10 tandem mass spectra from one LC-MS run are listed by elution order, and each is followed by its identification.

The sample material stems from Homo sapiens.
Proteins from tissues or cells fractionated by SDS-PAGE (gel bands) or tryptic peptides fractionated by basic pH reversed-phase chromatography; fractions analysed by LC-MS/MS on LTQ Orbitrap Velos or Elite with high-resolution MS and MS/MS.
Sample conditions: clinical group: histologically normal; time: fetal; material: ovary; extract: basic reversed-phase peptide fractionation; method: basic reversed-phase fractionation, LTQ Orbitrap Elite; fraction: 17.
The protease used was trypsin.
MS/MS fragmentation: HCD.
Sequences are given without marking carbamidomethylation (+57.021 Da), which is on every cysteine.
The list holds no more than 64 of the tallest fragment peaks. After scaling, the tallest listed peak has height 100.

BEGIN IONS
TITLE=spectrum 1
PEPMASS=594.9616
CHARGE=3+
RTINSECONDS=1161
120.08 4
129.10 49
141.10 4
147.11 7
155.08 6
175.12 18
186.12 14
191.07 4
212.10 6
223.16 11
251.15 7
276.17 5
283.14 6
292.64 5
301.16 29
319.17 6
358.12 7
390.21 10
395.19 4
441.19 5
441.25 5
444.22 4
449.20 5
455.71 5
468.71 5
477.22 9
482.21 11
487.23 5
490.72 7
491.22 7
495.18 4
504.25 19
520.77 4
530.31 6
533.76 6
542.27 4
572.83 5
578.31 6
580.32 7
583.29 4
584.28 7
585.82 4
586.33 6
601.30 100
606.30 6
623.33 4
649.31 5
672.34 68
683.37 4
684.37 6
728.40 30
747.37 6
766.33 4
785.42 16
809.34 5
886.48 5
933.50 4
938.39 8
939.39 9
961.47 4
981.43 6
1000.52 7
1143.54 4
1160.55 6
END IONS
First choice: (+43.01)-KSNIHCNTIAPNAGSR - very high
Modifications: carbamylation on the N-terminus | Precursor mass error: +2.2 ppm | Matched intensity: 58% | Stretches of unproven order: K1-I4, G14-S15
Peak annotations: 175.12 -> y_1, 319.17 -> y_3, 390.21 -> y_4, 504.25 -> y_5, 601.30 -> y_6, 301.16 -> y_6++, 672.34 -> y_7, 785.42 -> y_8, 886.48 -> y_9, 1000.52 -> y_10, 1160.55 -> y_11, 649.31 -> y_12++, 623.33 -> b_5, 449.20 -> b_7++, 487.23 -> y_5-NH3, 583.29 -> y_6-H2O, 584.28 -> y_6-NH3, 292.64 -> y_6-NH3++, 606.30 -> b_5-NH3, 766.33 -> b_6-NH3, 981.43 -> b_8-NH3, 490.72 -> b_8-H2O++, 491.22 -> b_8-NH3++, 212.10 -> int PN, 223.16 -> int IH-CO, 251.15 -> int IH, 283.14 -> int APN

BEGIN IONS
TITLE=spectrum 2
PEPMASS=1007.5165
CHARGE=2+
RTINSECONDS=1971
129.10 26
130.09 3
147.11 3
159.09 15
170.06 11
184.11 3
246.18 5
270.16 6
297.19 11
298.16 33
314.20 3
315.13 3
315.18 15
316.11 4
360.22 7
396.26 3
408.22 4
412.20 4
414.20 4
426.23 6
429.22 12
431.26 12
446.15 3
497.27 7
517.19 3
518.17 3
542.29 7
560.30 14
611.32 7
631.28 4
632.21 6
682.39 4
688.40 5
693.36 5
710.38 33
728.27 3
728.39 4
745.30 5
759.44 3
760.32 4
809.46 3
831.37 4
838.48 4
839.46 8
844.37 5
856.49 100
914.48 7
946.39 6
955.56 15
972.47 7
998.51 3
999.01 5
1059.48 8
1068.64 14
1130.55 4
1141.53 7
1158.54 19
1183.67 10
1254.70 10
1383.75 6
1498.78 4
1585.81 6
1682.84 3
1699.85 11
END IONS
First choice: WKNSDEADLVPAKEANVK - very high
Modifications: none | Precursor mass error: +0.9 ppm | Matched intensity: 81% | Stretches of unproven order: none
Peak annotations: 147.11 -> y_1, 246.18 -> y_2, 360.22 -> y_3, 431.26 -> y_4, 560.30 -> y_5, 688.40 -> y_6, 759.44 -> y_7, 856.49 -> y_8, 955.56 -> y_9, 1068.64 -> y_10, 1183.67 -> y_11, 1254.70 -> y_12, 1383.75 -> y_13, 1498.78 -> y_14, 1585.81 -> y_15, 1699.85 -> y_16, 914.48 -> y_17++, 315.18 -> b_2, 429.22 -> b_3, 631.28 -> b_5, 760.32 -> b_6, 831.37 -> b_7, 946.39 -> b_8, 1059.48 -> b_9, 1158.54 -> b_10, 129.10 -> y_1-H2O, 130.09 -> y_1-NH3, 542.29 -> y_5-H2O, 838.48 -> y_8-H2O, 839.46 -> y_8-NH3, 298.16 -> b_2-NH3, 412.20 -> b_3-NH3, 1141.53 -> b_10-NH3, 1130.55 -> a_10, 998.51 -> precursor-H2O++, 999.01 -> precursor-NH3++, 297.19 -> int PAK, 315.13 -> int EAN, 316.11 -> int DEA, 396.26 -> int VPAK, 414.20 -> int EANV, 426.23 -> int PAKE, 446.15 -> int NSDE, 497.27 -> int PAKEA, 611.32 -> int PAKEAN, 159.09 -> imm(W)

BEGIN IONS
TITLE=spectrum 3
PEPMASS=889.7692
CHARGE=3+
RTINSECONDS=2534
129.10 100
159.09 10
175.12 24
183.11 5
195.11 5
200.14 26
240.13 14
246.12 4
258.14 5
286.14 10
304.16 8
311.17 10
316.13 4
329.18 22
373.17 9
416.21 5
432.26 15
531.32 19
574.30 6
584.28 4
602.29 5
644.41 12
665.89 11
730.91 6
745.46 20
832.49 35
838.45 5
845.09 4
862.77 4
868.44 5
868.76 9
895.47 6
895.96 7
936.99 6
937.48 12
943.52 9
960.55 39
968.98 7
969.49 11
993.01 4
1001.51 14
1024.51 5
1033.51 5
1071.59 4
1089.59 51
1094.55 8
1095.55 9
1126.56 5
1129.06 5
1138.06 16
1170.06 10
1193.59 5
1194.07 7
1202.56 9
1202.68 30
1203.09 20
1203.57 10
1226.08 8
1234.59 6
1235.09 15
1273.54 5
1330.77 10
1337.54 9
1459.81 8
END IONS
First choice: AKESWEM(+15.99)NSEEKLEQSTIVKER - very high
Modifications: oxidation on M7 | Precursor mass error: +0.0 ppm | Matched intensity: 71% | Stretches of unproven order: A1-K2, S9-E10
Peak annotations: 175.12 -> y_1, 304.16 -> y_2, 432.26 -> y_3, 531.32 -> y_4, 644.41 -> y_5, 745.46 -> y_6, 832.49 -> y_7, 960.55 -> y_8, 1089.59 -> y_9, 1202.68 -> y_10, 1330.77 -> y_11, 665.89 -> y_11++, 1459.81 -> y_12, 838.45 -> y_14++, 895.47 -> y_15++, 968.98 -> y_16++, 1033.51 -> y_17++, 1126.56 -> y_18++, 1170.06 -> y_19++, 1234.59 -> y_20++, 200.14 -> b_2, 329.18 -> b_3, 416.21 -> b_4, 602.29 -> b_5, 1337.54 -> b_11, 943.52 -> y_8-NH3, 1071.59 -> y_9-H2O, 936.99 -> y_16-CH4SO++, 1001.51 -> y_17-CH4SO++, 1024.51 -> y_17-H2O++, 1094.55 -> y_18-CH4SO++, 1138.06 -> y_19-CH4SO++, 1226.08 -> y_20-NH3++, 183.11 -> b_2-NH3, 311.17 -> b_3-H2O, 584.28 -> b_5-H2O, 1273.54 -> b_11-CH4SO, 574.30 -> a_5, 240.13 -> int KE-H2O, 258.14 -> int KE, 316.13 -> int WE, 159.09 -> imm(W), 937.48 -> y_16-CH4SO++ isotope, 969.49 -> y_16++ isotope, 1235.09 -> y_20++ isotope

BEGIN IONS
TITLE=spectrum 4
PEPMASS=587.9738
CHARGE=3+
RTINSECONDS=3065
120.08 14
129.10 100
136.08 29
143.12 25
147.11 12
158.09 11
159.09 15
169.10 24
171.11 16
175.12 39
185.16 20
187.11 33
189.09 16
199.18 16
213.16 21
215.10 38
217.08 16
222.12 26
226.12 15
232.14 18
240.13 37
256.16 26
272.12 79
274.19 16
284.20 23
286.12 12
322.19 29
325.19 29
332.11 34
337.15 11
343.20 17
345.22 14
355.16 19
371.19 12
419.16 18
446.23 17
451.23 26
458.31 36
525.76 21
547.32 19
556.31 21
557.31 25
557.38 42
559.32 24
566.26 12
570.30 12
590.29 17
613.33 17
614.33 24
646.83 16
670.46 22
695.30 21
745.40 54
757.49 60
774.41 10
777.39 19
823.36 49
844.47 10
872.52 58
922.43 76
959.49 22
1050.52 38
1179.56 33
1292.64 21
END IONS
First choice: VDGVVLEKVQEDEFR - very high
Modifications: none | Precursor mass error: +2.9 ppm | Matched intensity: 38% | Stretches of unproven order: V1-D2
Peak annotations: 175.12 -> y_1, 322.19 -> y_2, 451.23 -> y_3, 226.12 -> y_3++, 566.26 -> y_4, 695.30 -> y_5, 823.36 -> y_6, 922.43 -> y_7, 1050.52 -> y_8, 525.76 -> y_8++, 1179.56 -> y_9, 590.29 -> y_9++, 1292.64 -> y_10, 646.83 -> y_10++, 774.41 -> y_13++, 215.10 -> b_2, 272.12 -> b_3, 371.19 -> b_4, 158.09 -> y_1-NH3, 187.11 -> a_2, 343.20 -> a_4, 256.16 -> int GVV, 120.08 -> imm(F)

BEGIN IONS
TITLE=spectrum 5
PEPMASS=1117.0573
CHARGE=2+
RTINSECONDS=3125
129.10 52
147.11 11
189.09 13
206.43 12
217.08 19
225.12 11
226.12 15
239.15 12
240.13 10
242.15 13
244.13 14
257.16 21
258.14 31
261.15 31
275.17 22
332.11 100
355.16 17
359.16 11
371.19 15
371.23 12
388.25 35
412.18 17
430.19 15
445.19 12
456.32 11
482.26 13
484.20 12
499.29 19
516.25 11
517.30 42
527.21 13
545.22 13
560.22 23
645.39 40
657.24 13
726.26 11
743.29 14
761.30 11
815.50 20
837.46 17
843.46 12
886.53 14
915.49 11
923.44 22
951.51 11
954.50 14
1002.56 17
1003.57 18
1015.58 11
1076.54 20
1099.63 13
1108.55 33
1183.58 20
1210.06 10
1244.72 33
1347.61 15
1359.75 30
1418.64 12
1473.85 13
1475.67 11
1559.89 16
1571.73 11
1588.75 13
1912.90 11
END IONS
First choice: SEDLDNSIDKTEAGIKELQK - high
Modifications: none | Precursor mass error: -5.4 ppm | Matched intensity: 67% | Stretches of unproven order: S1-E2, K10-T11
Peak annotations: 147.11 -> y_1, 275.17 -> y_2, 388.25 -> y_3, 517.30 -> y_4, 645.39 -> y_5, 815.50 -> y_7, 886.53 -> y_8, 1015.58 -> y_9, 1244.72 -> y_11, 1359.75 -> y_12, 1559.89 -> y_14, 837.46 -> y_15++, 951.51 -> y_17++, 217.08 -> b_2, 332.11 -> b_3, 445.19 -> b_4, 560.22 -> b_5, 761.30 -> b_7, 1347.61 -> b_12, 1418.64 -> b_13, 1475.67 -> b_14, 1588.75 -> b_15, 923.44 -> b_17++, 129.10 -> y_1-H2O, 257.16 -> y_2-H2O, 258.14 -> y_2-NH3, 371.23 -> y_3-NH3, 499.29 -> y_4-H2O, 657.24 -> b_6-NH3, 743.29 -> b_7-H2O, 189.09 -> a_2, 1108.55 -> precursor-NH3++, 242.15 -> int LQ, 244.13 -> int DK, 371.19 -> int ELQ, 430.19 -> int LDNS

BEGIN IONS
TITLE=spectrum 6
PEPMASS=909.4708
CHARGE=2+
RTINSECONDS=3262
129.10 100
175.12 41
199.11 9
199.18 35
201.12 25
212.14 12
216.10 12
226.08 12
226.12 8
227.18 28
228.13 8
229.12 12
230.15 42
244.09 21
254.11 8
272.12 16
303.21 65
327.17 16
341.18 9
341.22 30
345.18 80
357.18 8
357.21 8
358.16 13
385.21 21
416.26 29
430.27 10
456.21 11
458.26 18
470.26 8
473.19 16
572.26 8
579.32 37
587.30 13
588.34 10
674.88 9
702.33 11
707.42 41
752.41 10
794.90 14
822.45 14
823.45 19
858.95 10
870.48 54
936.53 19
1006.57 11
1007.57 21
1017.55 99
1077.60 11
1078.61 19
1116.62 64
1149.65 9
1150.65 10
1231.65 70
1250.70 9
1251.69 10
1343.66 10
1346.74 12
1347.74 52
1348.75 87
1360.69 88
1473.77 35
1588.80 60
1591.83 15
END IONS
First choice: TKDIEDVFYKYGAIR - high
Modifications: none | Precursor mass error: -4.9 ppm | Matched intensity: 55% | Stretches of unproven order: G12-I14
Peak annotations: 175.12 -> y_1, 416.26 -> y_4, 579.32 -> y_5, 707.42 -> y_6, 870.48 -> y_7, 1017.55 -> y_8, 1116.62 -> y_9, 1231.65 -> y_10, 1360.69 -> y_11, 1473.77 -> y_12, 1588.80 -> y_13, 794.90 -> y_13++, 858.95 -> y_14++, 230.15 -> b_2, 345.18 -> b_3, 458.26 -> b_4, 587.30 -> b_5, 702.33 -> b_6, 1343.66 -> y_11-NH3, 212.14 -> b_2-H2O, 327.17 -> b_3-H2O, 430.27 -> a_4, 201.12 -> int DI-CO, 229.12 -> int DI, 357.21 -> int KDI, 358.16 -> int DIE, 473.19 -> int DIED

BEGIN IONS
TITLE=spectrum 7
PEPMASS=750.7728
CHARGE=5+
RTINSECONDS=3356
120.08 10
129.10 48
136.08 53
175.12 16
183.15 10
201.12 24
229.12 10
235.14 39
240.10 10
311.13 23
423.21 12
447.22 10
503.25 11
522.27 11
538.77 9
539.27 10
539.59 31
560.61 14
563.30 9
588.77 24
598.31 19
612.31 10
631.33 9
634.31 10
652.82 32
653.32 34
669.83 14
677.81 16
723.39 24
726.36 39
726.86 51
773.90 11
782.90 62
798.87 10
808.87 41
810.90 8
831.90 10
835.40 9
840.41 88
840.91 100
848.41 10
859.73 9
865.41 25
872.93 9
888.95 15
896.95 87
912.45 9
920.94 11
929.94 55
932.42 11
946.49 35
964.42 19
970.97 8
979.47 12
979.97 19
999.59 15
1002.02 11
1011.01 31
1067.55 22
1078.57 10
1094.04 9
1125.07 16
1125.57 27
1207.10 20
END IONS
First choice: YVKNTHATTHNAYDLEVIDIFKIEREGECQR - high
Modifications: only the fixed ones | Precursor mass error: +0.2 ppm | Matched intensity: 75% | Stretches of unproven order: Y1-N11, I23-Q30
Peak annotations: 175.12 -> y_1, 588.77 -> y_9++, 652.82 -> y_10++, 726.36 -> y_11++, 782.90 -> y_12++, 522.27 -> y_12+++, 840.41 -> y_13++, 560.61 -> y_13+++, 896.95 -> y_14++, 598.31 -> y_14+++, 946.49 -> y_15++, 631.33 -> y_15+++, 1011.01 -> y_16++, 1067.55 -> y_17++, 1125.07 -> y_18++, 634.31 -> b_11++, 423.21 -> b_11+++, 669.83 -> b_12++, 808.87 -> b_14++, 539.59 -> b_14+++, 865.41 -> b_15++, 929.94 -> b_16++, 979.47 -> b_17++, 653.32 -> b_17+++, 773.90 -> y_12-H2O++, 831.90 -> y_13-NH3++, 920.94 -> b_16-H2O++, 970.97 -> b_17-NH3++, 235.14 -> a_2, 201.12 -> int DL-CO, 229.12 -> int DL, 120.08 -> imm(F), 136.08 -> imm(Y), 726.86 -> y_11++ isotope, 840.91 -> y_13++ isotope, 979.97 -> b_17++ isotope, 1125.57 -> y_18++ isotope

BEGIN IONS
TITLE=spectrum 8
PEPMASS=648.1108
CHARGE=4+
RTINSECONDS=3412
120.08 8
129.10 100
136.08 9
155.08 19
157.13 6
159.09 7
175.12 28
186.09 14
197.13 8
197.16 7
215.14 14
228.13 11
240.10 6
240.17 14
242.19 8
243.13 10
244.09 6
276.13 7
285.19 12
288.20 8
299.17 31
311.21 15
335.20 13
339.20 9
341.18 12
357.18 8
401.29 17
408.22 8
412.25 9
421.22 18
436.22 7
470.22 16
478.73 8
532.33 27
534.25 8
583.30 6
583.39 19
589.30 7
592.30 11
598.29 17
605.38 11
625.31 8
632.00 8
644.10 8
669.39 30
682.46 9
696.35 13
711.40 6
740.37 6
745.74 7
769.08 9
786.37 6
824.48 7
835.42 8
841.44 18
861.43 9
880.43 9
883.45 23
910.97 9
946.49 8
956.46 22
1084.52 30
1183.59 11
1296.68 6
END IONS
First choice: (+43.01)-KIANLLKPDKEIVQDGDHMIIR - very high
Modifications: carbamylation on the N-terminus | Precursor mass error: +1.3 ppm | Matched intensity: 54% | Stretches of unproven order: K1-I2, A3-L6, P8-E11, G16-D17
Peak annotations: 175.12 -> y_1, 288.20 -> y_2, 401.29 -> y_3, 532.33 -> y_4, 669.39 -> y_5, 335.20 -> y_5++, 841.44 -> y_7, 421.22 -> y_7++, 956.46 -> y_8, 478.73 -> y_8++, 1084.52 -> y_9, 1183.59 -> y_10, 592.30 -> y_10++, 1296.68 -> y_11, 883.45 -> y_15++, 589.30 -> y_15+++, 632.00 -> y_16+++, 769.08 -> y_20+++, 285.19 -> b_2, 470.22 -> y_8-NH3++, 534.25 -> y_9-NH3++, 339.20 -> b_3-NH3, 186.09 -> int AN, 215.14 -> int EI-CO, 228.13 -> int NL, 242.19 -> int LK, 243.13 -> int EI, 244.09 -> int QD, 299.17 -> int IAN, 341.18 -> int KPD, 412.25 -> int IANL, 583.30 -> int PDKEI

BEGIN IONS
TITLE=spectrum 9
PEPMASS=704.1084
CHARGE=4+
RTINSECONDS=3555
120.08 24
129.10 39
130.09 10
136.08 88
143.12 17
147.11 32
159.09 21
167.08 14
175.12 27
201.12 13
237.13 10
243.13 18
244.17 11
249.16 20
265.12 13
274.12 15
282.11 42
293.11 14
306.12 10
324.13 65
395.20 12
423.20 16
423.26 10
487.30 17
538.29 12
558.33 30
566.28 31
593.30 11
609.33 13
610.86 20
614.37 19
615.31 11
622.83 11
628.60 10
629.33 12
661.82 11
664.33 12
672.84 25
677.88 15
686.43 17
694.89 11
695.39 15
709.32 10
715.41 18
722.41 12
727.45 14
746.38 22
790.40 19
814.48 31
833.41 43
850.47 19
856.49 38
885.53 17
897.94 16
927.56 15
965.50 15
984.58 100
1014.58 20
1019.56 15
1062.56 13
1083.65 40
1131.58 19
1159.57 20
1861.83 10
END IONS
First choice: KIVSWLEYESSFSNEEAQKAQALR - very high
Modifications: none | Precursor mass error: +0.5 ppm | Matched intensity: 45% | Stretches of unproven order: K1-W5, N14-E15, Q21-L23
Peak annotations: 175.12 -> y_1, 487.30 -> y_4, 558.33 -> y_5, 686.43 -> y_6, 814.48 -> y_7, 885.53 -> y_8, 1014.58 -> y_9, 629.33 -> y_11++, 672.84 -> y_12++, 746.38 -> y_13++, 833.41 -> y_15++, 897.94 -> y_16++, 614.37 -> b_5, 727.45 -> b_6, 856.49 -> b_7, 1019.56 -> b_8, 664.33 -> y_12-NH3++, 1131.58 -> b_9-NH3, 566.28 -> b_9-NH3++, 243.13 -> int LE, 265.12 -> int EY-CO, 274.12 -> int SW, 293.11 -> int EY, 120.08 -> imm(F), 136.08 -> imm(Y), 159.09 -> imm(W)

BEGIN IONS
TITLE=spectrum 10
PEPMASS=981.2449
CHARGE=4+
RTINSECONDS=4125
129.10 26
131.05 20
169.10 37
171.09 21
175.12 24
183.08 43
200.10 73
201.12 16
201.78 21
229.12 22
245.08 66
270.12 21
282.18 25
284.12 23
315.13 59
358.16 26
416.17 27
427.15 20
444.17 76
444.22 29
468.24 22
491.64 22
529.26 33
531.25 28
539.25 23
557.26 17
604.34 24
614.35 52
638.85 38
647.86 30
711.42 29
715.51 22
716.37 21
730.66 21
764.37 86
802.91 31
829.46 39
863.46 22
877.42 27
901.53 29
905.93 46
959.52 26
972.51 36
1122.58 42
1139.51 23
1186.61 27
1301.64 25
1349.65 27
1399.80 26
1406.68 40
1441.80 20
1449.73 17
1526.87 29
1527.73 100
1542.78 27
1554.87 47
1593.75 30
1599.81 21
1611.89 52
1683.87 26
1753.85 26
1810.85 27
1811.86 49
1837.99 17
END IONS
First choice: AQDEIPALSVSRPQTGLSFLGPEPEDLEDLYSRYK at M+1 - high
Modifications: none | Matched intensity: 44% | Stretches of unproven order: A1-Q2, P6-L20, P22-E23, P24-E25, L27-D29, Y31-K35
Peak annotations: 716.37 -> y_5, 829.46 -> y_6, 1186.61 -> y_9, 1301.64 -> y_10, 1527.73 -> y_12, 764.37 -> y_12++, 877.42 -> y_14++, 1810.85 -> y_15, 905.93 -> y_15++, 200.10 -> b_2, 315.13 -> b_3, 444.17 -> b_4, 557.26 -> b_5, 129.10 -> y_1-H2O, 183.08 -> b_2-NH3, 427.15 -> b_4-NH3, 539.25 -> b_5-H2O, 416.17 -> a_4, 529.26 -> a_5, 282.18 -> int IPA, 284.12 -> int GPE, 358.16 -> int DEI, 1811.86 -> y_15 isotope